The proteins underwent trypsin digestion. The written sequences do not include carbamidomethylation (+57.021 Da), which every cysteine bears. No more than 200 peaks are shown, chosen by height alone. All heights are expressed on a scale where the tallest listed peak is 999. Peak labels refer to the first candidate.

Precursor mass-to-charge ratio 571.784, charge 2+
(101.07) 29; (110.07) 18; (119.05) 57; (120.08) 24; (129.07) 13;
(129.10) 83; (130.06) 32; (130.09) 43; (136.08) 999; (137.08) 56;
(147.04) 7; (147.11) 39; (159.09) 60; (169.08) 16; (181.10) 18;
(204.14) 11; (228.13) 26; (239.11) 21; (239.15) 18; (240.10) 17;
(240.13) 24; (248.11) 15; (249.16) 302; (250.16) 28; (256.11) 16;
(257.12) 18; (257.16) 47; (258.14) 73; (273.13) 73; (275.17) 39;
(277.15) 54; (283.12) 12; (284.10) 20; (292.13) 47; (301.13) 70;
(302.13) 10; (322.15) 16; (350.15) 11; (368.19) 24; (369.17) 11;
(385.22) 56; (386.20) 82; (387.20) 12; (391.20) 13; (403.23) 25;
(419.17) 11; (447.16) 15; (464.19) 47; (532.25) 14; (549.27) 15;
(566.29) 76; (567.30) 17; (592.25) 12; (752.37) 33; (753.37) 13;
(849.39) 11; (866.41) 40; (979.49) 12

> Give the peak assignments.
y1 +K 147.11, y2 +Q 275.17, y3 +Q 403.23, y4 +Y 566.29, y5 +W 752.37, y6 +N 866.41, y7 +L 979.49, b2 +YL 277.15, b3 +N 391.20, y1-H2O 129.10, y1-NH3 130.09, y2-H2O 257.16, y2-NH3 258.14, y3-H2O 385.22, y3-NH3 386.20, y4-NH3 549.27, y6-NH3 849.39, a2 249.16, LN internal 228.13, QQ internal 257.12, NW-CO internal 273.13, YQ internal 292.13, NW internal 301.13, WY-CO internal 322.15, WY internal 350.15, NWY internal 464.19, NWYQ internal 592.25, Q immonium 101.07, Y immonium 136.08, W immonium 159.09, Y immonium M+1 137.08, a2 M+1 250.16, NW internal M+1 302.13, y3-NH3 M+1 387.20, y4 M+1 567.30, y5 M+1 753.37

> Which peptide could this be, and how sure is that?
YLNWYQQK
Estimated confidence: 99%